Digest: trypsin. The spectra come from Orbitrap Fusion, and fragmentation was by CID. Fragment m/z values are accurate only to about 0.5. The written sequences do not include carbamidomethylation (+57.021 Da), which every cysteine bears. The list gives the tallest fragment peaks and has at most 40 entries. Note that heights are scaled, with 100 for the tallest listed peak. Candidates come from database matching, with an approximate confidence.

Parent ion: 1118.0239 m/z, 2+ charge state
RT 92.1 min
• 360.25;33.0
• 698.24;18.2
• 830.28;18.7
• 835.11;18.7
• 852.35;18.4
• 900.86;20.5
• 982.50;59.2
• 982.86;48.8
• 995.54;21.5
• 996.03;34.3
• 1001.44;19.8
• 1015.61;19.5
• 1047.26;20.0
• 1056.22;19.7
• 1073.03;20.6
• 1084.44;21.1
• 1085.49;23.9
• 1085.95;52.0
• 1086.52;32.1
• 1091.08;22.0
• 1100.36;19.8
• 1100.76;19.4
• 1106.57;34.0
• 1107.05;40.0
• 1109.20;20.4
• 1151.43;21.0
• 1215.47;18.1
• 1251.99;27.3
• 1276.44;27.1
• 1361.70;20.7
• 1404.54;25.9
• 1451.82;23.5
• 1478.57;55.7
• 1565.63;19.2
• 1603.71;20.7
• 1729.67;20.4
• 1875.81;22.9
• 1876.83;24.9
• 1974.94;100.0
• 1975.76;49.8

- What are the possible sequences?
  1. AAEYPFRPTGGEAMSYFVGGK (prob. 99%)

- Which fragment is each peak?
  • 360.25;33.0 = y4
• 698.24;18.2 = unassigned
• 830.28;18.7 = unassigned
• 835.11;18.7 = b7
• 852.35;18.4 = y16++
• 900.86;20.5 = y17++
• 982.50;59.2 = y18++
• 982.86;48.8 = unassigned
• 995.54;21.5 = unassigned
• 996.03;34.3 = unassigned
• 1001.44;19.8 = unassigned
• 1015.61;19.5 = b9-H2O
• 1047.26;20.0 = y19++
• 1056.22;19.7 = unassigned
• 1073.03;20.6 = unassigned
• 1084.44;21.1 = unassigned
• 1085.49;23.9 = unassigned
• 1085.95;52.0 = unassigned
• 1086.52;32.1 = unassigned
• 1091.08;22.0 = unassigned
• 1100.36;19.8 = unassigned
• 1100.76;19.4 = unassigned
• 1106.57;34.0 = unassigned
• 1107.05;40.0 = unassigned
• 1109.20;20.4 = parent-H2O++
• 1151.43;21.0 = unassigned
• 1215.47;18.1 = unassigned
• 1251.99;27.3 = unassigned
• 1276.44;27.1 = b12
• 1361.70;20.7 = unassigned
• 1404.54;25.9 = unassigned
• 1451.82;23.5 = unassigned
• 1478.57;55.7 = b14
• 1565.63;19.2 = b15
• 1603.71;20.7 = unassigned
• 1729.67;20.4 = unassigned
• 1875.81;22.9 = b17
• 1876.83;24.9 = b17 M+1
• 1974.94;100.0 = b18
• 1975.76;49.8 = b18 M+1